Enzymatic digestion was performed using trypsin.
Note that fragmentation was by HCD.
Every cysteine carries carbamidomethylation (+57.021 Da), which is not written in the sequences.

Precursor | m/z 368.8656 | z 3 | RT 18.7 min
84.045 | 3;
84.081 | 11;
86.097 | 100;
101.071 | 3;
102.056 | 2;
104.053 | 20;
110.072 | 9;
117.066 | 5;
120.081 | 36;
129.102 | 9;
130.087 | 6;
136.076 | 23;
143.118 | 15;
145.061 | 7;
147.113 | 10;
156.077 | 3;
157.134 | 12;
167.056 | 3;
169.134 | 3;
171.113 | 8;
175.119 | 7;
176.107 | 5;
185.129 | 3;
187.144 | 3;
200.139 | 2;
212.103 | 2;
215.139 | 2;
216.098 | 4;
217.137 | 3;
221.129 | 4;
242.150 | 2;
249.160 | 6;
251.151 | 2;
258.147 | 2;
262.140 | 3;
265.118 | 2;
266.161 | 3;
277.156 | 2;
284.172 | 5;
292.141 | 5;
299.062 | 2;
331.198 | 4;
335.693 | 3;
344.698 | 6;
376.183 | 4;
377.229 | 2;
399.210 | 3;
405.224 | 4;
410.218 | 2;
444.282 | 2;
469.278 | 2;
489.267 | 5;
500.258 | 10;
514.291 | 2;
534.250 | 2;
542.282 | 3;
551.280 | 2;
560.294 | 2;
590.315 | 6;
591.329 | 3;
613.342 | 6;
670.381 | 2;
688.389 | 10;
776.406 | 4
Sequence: SGALYLTSHR (99%)
Mods: none; Chemical formula: C48H77N15O15; Precursor mass error: +2.4 ppm; Matched intensity: 40%; Bonds covered: 7 of 9; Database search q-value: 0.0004; Observed mass: 1103.575 Da; Order taken from the database: S1-G2, S8-H9
Peak assignments: {"86.097": "Imm-L/I", "110.072": "Imm-H", "117.066": "a2", "136.076": "Imm-Y", "145.061": "b2", "175.119": "y1", "216.098": "b3", "242.150": "internal-GAL", "399.210": "y3", "500.258": "y4", "613.342": "y5", "776.406": "y6"}